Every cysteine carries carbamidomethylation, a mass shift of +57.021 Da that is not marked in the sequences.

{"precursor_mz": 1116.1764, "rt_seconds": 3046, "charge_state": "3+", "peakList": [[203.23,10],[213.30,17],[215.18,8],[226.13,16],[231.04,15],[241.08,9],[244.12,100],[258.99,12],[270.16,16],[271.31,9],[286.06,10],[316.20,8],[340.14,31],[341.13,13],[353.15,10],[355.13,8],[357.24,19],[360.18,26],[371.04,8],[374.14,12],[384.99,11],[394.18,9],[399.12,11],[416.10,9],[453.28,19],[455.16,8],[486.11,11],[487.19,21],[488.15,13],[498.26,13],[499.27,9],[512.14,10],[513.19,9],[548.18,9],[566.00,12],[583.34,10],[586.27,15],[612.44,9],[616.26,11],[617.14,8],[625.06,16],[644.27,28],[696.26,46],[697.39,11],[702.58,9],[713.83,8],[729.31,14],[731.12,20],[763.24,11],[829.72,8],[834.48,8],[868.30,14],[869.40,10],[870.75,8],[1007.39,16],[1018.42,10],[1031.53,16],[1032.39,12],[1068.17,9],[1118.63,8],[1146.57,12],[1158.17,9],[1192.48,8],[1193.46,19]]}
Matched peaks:
ion	m/z
y2 +PK	244.12
y3 +I	357.24
y4 +E	486.11
y6 +PI	696.26
y8 +GD	868.30
y9 +Y	1031.53
y10 +D	1146.57
b4	416.10
b6 +DI	644.27
b7 +S	731.12
b9 +FE	1007.39
b11 +SV	1193.46
y2-H2O	226.13
y3-NH3	340.14
b4-NH3	399.12
y6 M+1	697.39
y8 M+1	869.40
y9 M+1	1032.39
Putative peptide: KTADDISFESVDGGEEELYDDYGDPIEIPK (confidence 90%)
Chemical formula: C146H216N32O58
Theoretical neutral mass: 3345.4936 Da
Error: +4.1 ppm
Share of listed intensity explained: 44%
Cleavages seen: 12 of 29

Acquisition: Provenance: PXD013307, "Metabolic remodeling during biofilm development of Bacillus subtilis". The sample derives from Bacillus subtilis subsp. subtilis NCIB 3610 = ATCC 6051 = DSM 10. Sample conditions: strain: NCIB 3610; material: pellicle biofilm cells; time: 28 h. Cleavage enzyme: trypsin. Precursors were fragmented using HCD. Expect fragment mass errors of up to 0.5 m/z.